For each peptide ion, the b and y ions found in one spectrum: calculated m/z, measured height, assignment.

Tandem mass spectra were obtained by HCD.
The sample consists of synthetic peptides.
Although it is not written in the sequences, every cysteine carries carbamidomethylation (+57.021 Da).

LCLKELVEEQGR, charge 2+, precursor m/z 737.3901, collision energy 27
274.122 ... 0.778 <b2>
360.199 ... 0.222 <y3>
387.206 ... 0.333 <b3>
489.242 ... 0.222 <y4>
544.291 ... 0.222 <y9^2>
600.833 ... 0.444 <y10^2>
618.284 ... 0.444 <y5>
644.344 ... 0.222 <b5>
680.848 ... 0.556 <y11^2>
717.353 ... 0.556 <y6>
757.428 ... 0.222 <b6>
830.437 ... 0.556 <y7>
856.496 ... 0.111 <b7>
959.479 ... 1.000 <y8>
1087.574 ... 0.556 <y9>
1200.658 ... 0.444 <y10>

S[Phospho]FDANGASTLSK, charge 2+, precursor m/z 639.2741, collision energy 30
147.113 ... 0.150 <y1>
234.145 ... 0.290 <y2>
315.074 ... 0.120 <b2>
347.229 ... 0.100 <y3>
389.209 ... 0.020 <y8^2>
430.101 ... 0.180 <b3>
448.277 ... 0.110 <y4>
501.138 ... 0.020 <b4>
535.309 ... 0.280 <y5>
606.346 ... 0.200 <y6>
663.367 ... 0.700 <y7>
777.410 ... 0.750 <y8>
848.447 ... 1.000 <y9>
963.474 ... 0.550 <y10>
1110.543 ... 0.060 <y11>

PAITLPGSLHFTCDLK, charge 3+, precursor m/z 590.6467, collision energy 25
147.113 ... 0.050 <y1>
169.097 ... 0.400 <b2>
260.197 ... 0.250 <y2>
282.181 ... 0.140 <b3>
383.229 ... 0.070 <b4>
460.718 ... 0.060 <y7^2>
494.285 ... 0.030 <b10^2>
496.313 ... 0.090 <b5>
636.302 ... 0.020 <y5>
637.814 ... 1.000 <y11^2>
694.356 ... 0.200 <y12^2>
737.419 ... 0.010 <b8>
744.879 ... 0.460 <y13^2>
755.872 ... 0.240 <b14^2>
783.371 ... 0.080 <y6>
801.421 ... 0.640 <y14^2>
836.940 ... 0.270 <y15^2>
850.503 ... 0.020 <b9>
920.429 ... 0.060 <y7>
1274.620 ... 0.150 <y11>

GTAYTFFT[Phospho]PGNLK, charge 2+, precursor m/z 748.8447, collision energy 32
147.113 ... 0.090 <y1>
159.076 ... 0.040 <b2>
230.114 ... 0.080 <b3>
260.197 ... 0.080 <y2>
374.240 ... 0.070 <y3>
494.225 ... 0.050 <b5>
528.314 ... 1.000 <y5>
856.396 ... 0.230 <y7>
1003.465 ... 0.310 <y8>
1104.513 ... 0.430 <y9>
1267.576 ... 0.070 <y10>

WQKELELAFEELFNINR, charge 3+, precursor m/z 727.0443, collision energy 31
175.119 ... 0.250 <y1>
289.162 ... 0.170 <y2>
315.145 ... 0.090 <b2>
402.246 ... 0.150 <y3>
407.708 ... 0.020 <b6^2>
443.240 ... 0.040 <b3>
464.250 ... 0.060 <b7^2>
499.769 ... 0.070 <b8^2>
516.289 ... 0.500 <y4>
572.283 ... 0.050 <b4>
591.301 ... 0.020 <y9^2>
637.824 ... 0.030 <b10^2>
663.357 ... 1.000 <y5>
702.346 ... 0.050 <b11^2>
776.441 ... 0.480 <y6>
814.409 ... 0.120 <b6>
832.422 ... 0.030 <b13^2>
905.484 ... 0.470 <y7>
927.493 ... 0.100 <b7>
932.994 ... 0.010 <y15^2>
998.531 ... 0.210 <b8>
1034.526 ... 0.310 <y8>
1145.599 ... 0.060 <b9>
1181.595 ... 0.170 <y9>
1252.632 ... 0.060 <y10>
1365.716 ... 0.020 <y11>
1403.684 ... 0.030 <b11>

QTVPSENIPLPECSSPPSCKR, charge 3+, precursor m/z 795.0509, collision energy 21
230.114 ... 0.214 <b2>
329.182 ... 0.238 <b3>
372.695 ... 0.024 <y6^2>
652.790 ... 0.143 <y11^2>
744.382 ... 0.048 <y6>
757.858 ... 0.333 <y13^2>
814.400 ... 0.048 <y14^2>
871.422 ... 0.095 <y15^2>
935.943 ... 0.024 <y16^2>
979.459 ... 0.048 <y17^2>
1027.985 ... 1.000 <y18^2>
1077.520 ... 0.095 <y19^2>

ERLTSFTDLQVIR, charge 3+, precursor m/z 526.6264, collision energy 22
175.119 ... 0.140 <y1>
258.169 ... 0.080 <y4^2>
288.203 ... 0.240 <y2>
314.711 ... 0.180 <y5^2>
367.695 ... 0.060 <b6^2>
372.224 ... 0.080 <y6^2>
387.271 ... 0.600 <y3>
418.219 ... 0.230 <b7^2>
422.748 ... 0.180 <y7^2>
475.733 ... 0.320 <b8^2>
496.282 ... 0.040 <y8^2>
500.283 ... 0.110 <b4>
515.330 ... 1.000 <y4>
532.275 ... 0.210 <b9^2>
587.315 ... 0.270 <b5>
596.304 ... 0.120 <b10^2>
628.414 ... 0.300 <y5>
645.838 ... 0.080 <b11^2>
734.383 ... 0.460 <b6>
743.441 ... 0.490 <y6>
835.431 ... 0.150 <b7>
844.489 ... 0.200 <y7>
950.458 ... 0.580 <b8>
1063.542 ... 0.060 <b9>
1191.600 ... 0.020 <b10>
1290.669 ... 0.020 <b11>

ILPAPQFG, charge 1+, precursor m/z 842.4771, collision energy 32
223.108 ... 0.010 <y2>
227.175 ... 0.090 <b2>
324.228 ... 0.050 <b3>
351.166 ... 0.050 <y3>
395.265 ... 0.010 <b4>
448.219 ... 1.000 <y4>
519.256 ... 0.070 <y5>
616.309 ... 0.270 <y6>
729.393 ... 0.030 <y7>

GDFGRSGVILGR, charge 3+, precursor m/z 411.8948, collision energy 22
173.056 ... 0.110 <b2>
173.116 ... 0.020 <y3^2>
175.119 ... 0.030 <y1>
229.658 ... 0.100 <y4^2>
232.140 ... 0.160 <y2>
339.154 ... 0.020 <b7^2>
345.224 ... 0.410 <y3>
388.688 ... 0.080 <b8^2>
429.269 ... 0.020 <y8^2>
445.230 ... 0.020 <b9^2>
457.780 ... 0.510 <y9^2>
458.309 ... 0.310 <y4>
531.314 ... 1.000 <y10^2>
557.377 ... 0.020 <y5>
677.300 ... 0.050 <b7>
776.369 ... 0.180 <b8>
889.453 ... 0.030 <b9>

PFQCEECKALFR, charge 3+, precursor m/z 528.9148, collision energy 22
175.119 ... 0.060 <y1>
218.139 ... 0.060 <y3^2>
245.128 ... 0.460 <b2>
253.658 ... 0.020 <y4^2>
317.705 ... 0.050 <y5^2>
322.187 ... 0.070 <y2>
373.187 ... 0.150 <b3>
397.721 ... 0.400 <y6^2>
435.271 ... 0.110 <y3>
462.242 ... 0.140 <y7^2>
506.309 ... 0.270 <y4>
526.763 ... 0.060 <y8^2>
533.218 ... 0.030 <b4>
540.218 ... 0.020 <b8^2>
575.736 ... 0.070 <b9^2>
606.779 ... 0.390 <y9^2>
632.278 ... 0.020 <b10^2>
634.404 ... 0.050 <y5>
670.808 ... 1.000 <y10^2>
744.342 ... 0.870 <y11^2>
791.303 ... 0.110 <b6>
794.434 ... 0.020 <y6>
951.333 ... 0.040 <b7>

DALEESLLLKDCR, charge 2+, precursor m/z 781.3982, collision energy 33
175.119 ... 0.060 <y1>
187.071 ... 0.330 <b2>
300.155 ... 0.350 <b3>
335.150 ... 1.000 <y2>
402.723 ... 0.020 <y6^2>
429.198 ... 0.180 <b4>
450.177 ... 0.260 <y3>
459.266 ... 0.020 <y7^2>
502.781 ... 0.080 <y8^2>
558.241 ... 0.070 <b5>
567.303 ... 0.130 <y9^2>
578.271 ... 0.450 <y4>
631.824 ... 0.170 <y10^2>
645.273 ... 0.090 <b6>
688.366 ... 0.190 <y11^2>
691.356 ... 0.590 <y5>
723.885 ... 0.090 <y12^2>
758.357 ... 0.070 <b7>
804.440 ... 0.610 <y6>
871.441 ... 0.050 <b8>
917.524 ... 0.270 <y7>
984.525 ... 0.010 <b9>
1004.556 ... 0.570 <y8>
1133.598 ... 0.470 <y9>
1227.647 ... 0.110 <b11>
1262.641 ... 0.400 <y10>
1375.725 ... 0.040 <y11>

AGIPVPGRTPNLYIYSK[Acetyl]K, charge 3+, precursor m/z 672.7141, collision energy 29
147.113 ... 0.010 <y1>
242.150 ... 0.030 <b3>
317.218 ... 0.030 <y2>
339.203 ... 0.010 <b4>
404.250 ... 0.040 <y3>
438.271 ... 0.010 <b5>
567.314 ... 0.060 <y4>
592.345 ... 0.010 <b7>
680.398 ... 0.040 <y5>
741.409 ... 0.020 <y12^2>
789.936 ... 1.000 <y13^2>
839.470 ... 0.050 <y14^2>
843.461 ... 0.020 <y6>
887.996 ... 0.330 <y15^2>

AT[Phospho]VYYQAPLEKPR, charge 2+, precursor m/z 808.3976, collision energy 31
175.119 ... 0.030 <y1>
253.058 ... 0.020 <b2>
272.172 ... 0.160 <y2>
400.267 ... 0.150 <y3>
469.775 ... 0.020 <y8^2>
529.309 ... 0.040 <y4>
551.306 ... 0.090 <y9^2>
632.838 ... 0.100 <y10^2>
642.393 ... 0.030 <y5>
682.372 ... 0.030 <y11^2>
739.446 ... 1.000 <y6>
810.483 ... 0.740 <y7>
938.542 ... 0.560 <y8>
1101.605 ... 0.650 <y9>
1264.668 ... 0.370 <y10>
1363.737 ... 0.020 <y11>

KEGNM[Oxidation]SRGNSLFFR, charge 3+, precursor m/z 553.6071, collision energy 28
175.119 ... 0.050 <y1>
258.145 ... 0.030 <b2>
322.187 ... 0.020 <y2>
469.256 ... 0.060 <y3>
498.772 ... 0.020 <y8^2>
582.340 ... 0.010 <y4>
595.783 ... 0.020 <b11^2>
615.806 ... 0.030 <y10^2>
672.828 ... 0.030 <y11^2>
701.338 ... 0.660 <y12^2>
742.851 ... 0.020 <b13^2>
765.860 ... 1.000 <y13^2>
840.436 ... 0.030 <y7>